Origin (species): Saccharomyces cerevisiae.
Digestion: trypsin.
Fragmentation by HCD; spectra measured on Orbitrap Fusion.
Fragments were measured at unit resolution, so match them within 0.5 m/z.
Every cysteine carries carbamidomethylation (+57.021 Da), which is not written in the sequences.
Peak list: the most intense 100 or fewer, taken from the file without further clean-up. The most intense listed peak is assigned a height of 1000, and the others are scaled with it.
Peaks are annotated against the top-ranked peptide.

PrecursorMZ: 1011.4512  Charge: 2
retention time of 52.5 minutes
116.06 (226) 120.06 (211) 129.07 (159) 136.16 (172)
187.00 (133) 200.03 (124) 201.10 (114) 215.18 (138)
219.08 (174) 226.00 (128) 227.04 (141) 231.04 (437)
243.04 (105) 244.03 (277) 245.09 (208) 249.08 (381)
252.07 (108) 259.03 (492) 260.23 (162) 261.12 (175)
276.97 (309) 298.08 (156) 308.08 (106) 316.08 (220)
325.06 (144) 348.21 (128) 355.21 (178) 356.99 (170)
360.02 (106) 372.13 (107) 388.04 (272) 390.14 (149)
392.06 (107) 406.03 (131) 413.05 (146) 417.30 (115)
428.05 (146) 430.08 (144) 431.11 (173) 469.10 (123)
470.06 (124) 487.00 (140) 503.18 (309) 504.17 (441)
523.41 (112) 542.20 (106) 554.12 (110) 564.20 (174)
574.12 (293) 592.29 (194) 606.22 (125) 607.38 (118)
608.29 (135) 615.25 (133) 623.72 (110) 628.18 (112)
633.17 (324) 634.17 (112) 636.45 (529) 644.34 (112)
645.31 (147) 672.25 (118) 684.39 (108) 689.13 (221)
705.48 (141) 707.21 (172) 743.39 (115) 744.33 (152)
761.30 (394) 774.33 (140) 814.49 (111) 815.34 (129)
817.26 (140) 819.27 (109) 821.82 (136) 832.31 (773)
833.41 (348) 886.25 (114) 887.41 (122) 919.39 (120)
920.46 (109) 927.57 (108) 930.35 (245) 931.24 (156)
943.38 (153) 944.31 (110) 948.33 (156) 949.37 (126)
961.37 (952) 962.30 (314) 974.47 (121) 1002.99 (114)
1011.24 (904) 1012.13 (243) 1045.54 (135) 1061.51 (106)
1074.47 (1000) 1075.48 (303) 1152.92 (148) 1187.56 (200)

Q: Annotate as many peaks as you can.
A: 261.12 [y2]; 390.14 [y3]; 504.17 [y4]; 633.17 [y5]; 761.30 [y6]; 832.31 [y7]; 961.37 [y8]; 1074.47 [y9]; 1187.56 [y10]; 276.97 [b2]; 406.03 [b3]; 592.29 [b5]; 707.21 [b6]; 948.33 [b8]; 1061.51 [b9]; 129.07 [y1-H2O]; 243.04 [y2-H2O]; 244.03 [y2-NH3]; 372.13 [y3-H2O]; 615.25 [y5-H2O]; 815.34 [y7-NH3]; 943.38 [y8-H2O]; 259.03 [b2-H2O]; 388.04 [b3-H2O]; 503.18 [b4-H2O]; 574.12 [b5-H2O]; 689.13 [b6-H2O]; 817.26 [b7-H2O]; 930.35 [b8-H2O]; 249.08 [a2]; 564.20 [a5]; 120.06 [immonium F]; 634.17 [y5+i]; 833.41 [y7+i]; 931.24 [b8-H2O+i]; 962.30 [y8+i]; 1075.48 [y9+i]

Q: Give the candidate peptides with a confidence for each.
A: EFEDADQLLEAQENENK
ID confidence: almost certain, 99%

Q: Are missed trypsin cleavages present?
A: None present.

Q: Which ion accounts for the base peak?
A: It is y9 at m/z 1074.47: the last 9 residues (LEAQENENK), charge 1+.

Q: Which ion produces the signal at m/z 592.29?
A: At m/z 592.29: b5, corresponding to the first 5 residues (EFEDA), charge 1+.

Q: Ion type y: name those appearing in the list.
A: y2, y3, y4, y5, y6, y7, y8, y9 and y10.